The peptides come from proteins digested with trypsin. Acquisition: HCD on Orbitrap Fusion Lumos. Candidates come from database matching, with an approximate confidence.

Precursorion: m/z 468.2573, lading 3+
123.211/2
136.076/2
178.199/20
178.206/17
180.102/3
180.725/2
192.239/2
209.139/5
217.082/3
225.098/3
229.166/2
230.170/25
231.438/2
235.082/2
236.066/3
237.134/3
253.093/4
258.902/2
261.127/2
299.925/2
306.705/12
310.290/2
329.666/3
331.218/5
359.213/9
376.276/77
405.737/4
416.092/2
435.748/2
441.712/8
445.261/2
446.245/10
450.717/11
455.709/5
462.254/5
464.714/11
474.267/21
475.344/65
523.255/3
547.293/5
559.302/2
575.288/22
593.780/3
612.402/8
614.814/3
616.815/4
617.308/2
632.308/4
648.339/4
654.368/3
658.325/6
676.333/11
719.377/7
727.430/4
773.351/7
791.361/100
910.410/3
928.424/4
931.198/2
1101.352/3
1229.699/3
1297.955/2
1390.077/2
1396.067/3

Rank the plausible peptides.
[+229.1629]-ESETDHVK[+229.1629] (very high, 99%)

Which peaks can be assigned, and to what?
209.14 -> int(HV-28); 217.08 -> int(SE); 225.10 -> int(DH-28); 230.17 -> cleaved tag; 237.13 -> int(HV); 253.09 -> int(DH); 306.71 -> y3^2+; 331.22 -> a1; 359.21 -> b1; 376.28 -> y1; 405.74 -> y5-18^2+; 446.25 -> b2; 455.71 -> b6-18^2+; 462.25 -> precursor-18^3+; 464.71 -> b6^2+; 475.34 -> y2; 547.29 -> a3; 575.29 -> b3; 612.40 -> y3; 648.34 -> a4; 658.33 -> b4-18; 676.33 -> b4; 727.43 -> y4; 773.35 -> b5-18; 791.36 -> b5; 910.41 -> b6-18; 928.42 -> b6

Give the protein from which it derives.
Serum amyloid P-component (Apcs, P12246), residues 34 to 41.

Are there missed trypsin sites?
Zero.